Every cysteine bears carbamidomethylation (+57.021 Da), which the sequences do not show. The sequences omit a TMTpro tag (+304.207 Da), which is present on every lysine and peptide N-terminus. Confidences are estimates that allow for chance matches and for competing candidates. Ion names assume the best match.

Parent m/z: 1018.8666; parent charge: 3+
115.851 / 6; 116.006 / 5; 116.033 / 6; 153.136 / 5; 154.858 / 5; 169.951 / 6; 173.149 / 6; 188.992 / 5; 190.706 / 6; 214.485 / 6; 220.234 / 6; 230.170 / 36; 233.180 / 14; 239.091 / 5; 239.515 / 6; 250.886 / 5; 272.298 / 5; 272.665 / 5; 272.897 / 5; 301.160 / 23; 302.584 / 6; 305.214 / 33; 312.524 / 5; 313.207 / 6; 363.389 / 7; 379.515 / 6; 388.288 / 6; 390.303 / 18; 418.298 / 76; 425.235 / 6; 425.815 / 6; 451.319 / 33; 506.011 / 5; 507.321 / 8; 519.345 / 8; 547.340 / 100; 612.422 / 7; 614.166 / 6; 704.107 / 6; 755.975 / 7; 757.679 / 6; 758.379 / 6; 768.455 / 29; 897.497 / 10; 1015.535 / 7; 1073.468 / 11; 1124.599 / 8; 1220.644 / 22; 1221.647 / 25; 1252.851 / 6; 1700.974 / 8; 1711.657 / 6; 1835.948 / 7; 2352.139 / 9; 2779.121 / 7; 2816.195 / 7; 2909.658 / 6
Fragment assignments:
- 305.214: cleaved tag
- 390.303: a1
- 418.298: b1
- 451.319: y1
- 519.345: a2
- 547.340: b2
- 768.455: y4
- 897.497: y5
- 1015.535: b8
- 1220.644: y8
- 1221.647: y8 iso1
Putative peptide: LEPGGGAEAQAVRYMPPEEGPYK - 90%
Molecular formula: C124[13C]14H214N30[15N]4O41S
Calculated monoisotopic mass: 3053.5778 Da
Share of listed intensity explained: 51%
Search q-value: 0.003
Protein: Filamin-C (FLNC, Q14315)
Organism: Homo sapiens
Order not fixed by the main ion series: P3-E8, A9-M15, P16-E18, G20-Y22

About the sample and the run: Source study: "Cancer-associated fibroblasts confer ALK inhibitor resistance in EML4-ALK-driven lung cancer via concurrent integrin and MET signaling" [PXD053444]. This one is from Homo sapiens. Digestion: trypsin. Fragmentation by HCD; spectra measured on Q Exactive.